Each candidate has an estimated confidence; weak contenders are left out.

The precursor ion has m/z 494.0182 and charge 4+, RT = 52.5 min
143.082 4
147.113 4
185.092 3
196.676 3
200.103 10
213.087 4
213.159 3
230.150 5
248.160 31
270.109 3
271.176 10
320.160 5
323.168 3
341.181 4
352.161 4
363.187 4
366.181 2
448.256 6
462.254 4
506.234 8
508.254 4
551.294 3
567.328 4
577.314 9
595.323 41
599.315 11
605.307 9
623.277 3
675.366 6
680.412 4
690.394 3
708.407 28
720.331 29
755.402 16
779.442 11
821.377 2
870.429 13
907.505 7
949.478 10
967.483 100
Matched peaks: y_1+ = 147.113, y_2+ = 248.160, y_3+ = 363.187, y_4+ = 462.254, y_5+ = 599.315, y_7+ = 755.402, y_8+ = 870.429, y_9+ = 967.483, y_9+++ = 323.168, b_2+ = 230.150, b_4+ = 448.256, b_5+ = 595.323, b_6+ = 708.407, b_7+ = 779.442, b_9+ = 907.505, y_6-NH3++ = 341.181, y_9-H2O+ = 949.478, b_5-H2O+ = 577.314, b_6-H2O+ = 690.394, a_5+ = 567.328, a_6+ = 680.412, internal-AA = 143.082, internal-PD-CO = 185.092, internal-AAG = 200.103, internal-PD = 213.087, internal-PDG = 270.109, internal-TFA = 320.160, internal-HVD = 352.161, internal-FAF = 366.181, internal-PDGVH = 506.234, internal-PDGVHV = 605.307
Interpretation: KTFAFIAAGVPDGVHVDTK
Estimated probability: 99%
Other contenders: -
Formula: C91H141N23O26
Calculated monoisotopic mass: 1972.0418 Da
Precursor mass error: +1.0 ppm
Cleavages seen: 14 of 18
Organism: Sordaria macrospora
Measured neutral mass: 1972.044 Da
Residues whose order the peaks leave open: K1-T2, F3-A4, A8-G9, G13-V14

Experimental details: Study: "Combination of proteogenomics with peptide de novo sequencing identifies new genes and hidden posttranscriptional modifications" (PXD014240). The sample originates from Sordaria macrospora. The sample: strain: R19027 (wild type); genotype: wild type; genome: PRJNA391581; material: mycelium; time: 7 days; medium: BMM liquid medium; method: trypsin digestion, pH 8. Proteolysis was carried out with trypsin.